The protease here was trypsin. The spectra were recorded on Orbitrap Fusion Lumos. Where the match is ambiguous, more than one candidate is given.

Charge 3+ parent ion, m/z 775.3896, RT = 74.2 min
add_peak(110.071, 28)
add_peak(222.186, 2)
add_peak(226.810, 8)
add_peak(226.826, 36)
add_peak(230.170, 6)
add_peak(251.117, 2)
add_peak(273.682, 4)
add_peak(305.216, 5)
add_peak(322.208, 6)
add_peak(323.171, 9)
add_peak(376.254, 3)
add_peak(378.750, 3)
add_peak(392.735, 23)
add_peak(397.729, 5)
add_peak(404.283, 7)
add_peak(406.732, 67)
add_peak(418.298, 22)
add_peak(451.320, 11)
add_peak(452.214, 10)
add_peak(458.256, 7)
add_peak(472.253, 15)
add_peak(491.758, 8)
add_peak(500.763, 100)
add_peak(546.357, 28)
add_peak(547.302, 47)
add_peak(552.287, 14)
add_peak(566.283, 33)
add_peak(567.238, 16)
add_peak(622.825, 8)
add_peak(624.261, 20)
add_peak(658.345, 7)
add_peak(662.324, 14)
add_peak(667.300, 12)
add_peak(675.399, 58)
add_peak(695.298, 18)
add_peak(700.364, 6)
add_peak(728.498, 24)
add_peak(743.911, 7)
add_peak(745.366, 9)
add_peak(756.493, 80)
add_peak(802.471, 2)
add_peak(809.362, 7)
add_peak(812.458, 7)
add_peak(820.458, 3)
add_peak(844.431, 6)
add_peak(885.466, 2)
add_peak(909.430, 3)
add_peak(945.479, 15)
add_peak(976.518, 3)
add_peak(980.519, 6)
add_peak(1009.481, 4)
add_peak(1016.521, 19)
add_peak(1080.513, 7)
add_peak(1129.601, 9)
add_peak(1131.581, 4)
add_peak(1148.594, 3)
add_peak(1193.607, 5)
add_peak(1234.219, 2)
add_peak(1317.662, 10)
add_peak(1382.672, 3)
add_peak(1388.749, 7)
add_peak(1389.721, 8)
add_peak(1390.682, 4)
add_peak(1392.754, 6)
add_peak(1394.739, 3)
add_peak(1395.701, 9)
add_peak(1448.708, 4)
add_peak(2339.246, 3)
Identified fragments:
immonium H: 110.07
intact tag: 305.22
b5-H2O++: 397.73
b1: 404.28
b5++: 406.73
b6++: 472.25
b7-H2O++: 491.76
b7++: 500.76
y5: 547.30
b8++: 566.28
b9++: 622.83
b10++: 658.35
y6: 662.32
b4: 675.40
y7-CH4SO: 745.37
y7: 809.36
b5: 812.46
y8-CH4SO: 844.43
b15-NH3++: 909.43
y9-CH4SO: 945.48
y9: 1009.48
y10-CH4SO: 1016.52
y10: 1080.51
y11-CH4SO: 1129.60
y11: 1193.61
y13-CH4SO: 1317.66
y14-CH4SO: 1448.71
First choice: [TMTpro]-VVGDHMGMLATVM[Oxidation]N[Deamidated]GLAMR (confidence 99%)
Calculated monoisotopic mass: 2323.1481 Da
Precursor mass error: -0.5 ppm
Share of listed intensity explained: 53%
Bond coverage: 11 of 18
Neutral mass: 2323.147 Da
Order taken from the database: V2-D4, T11-V12, G15-R19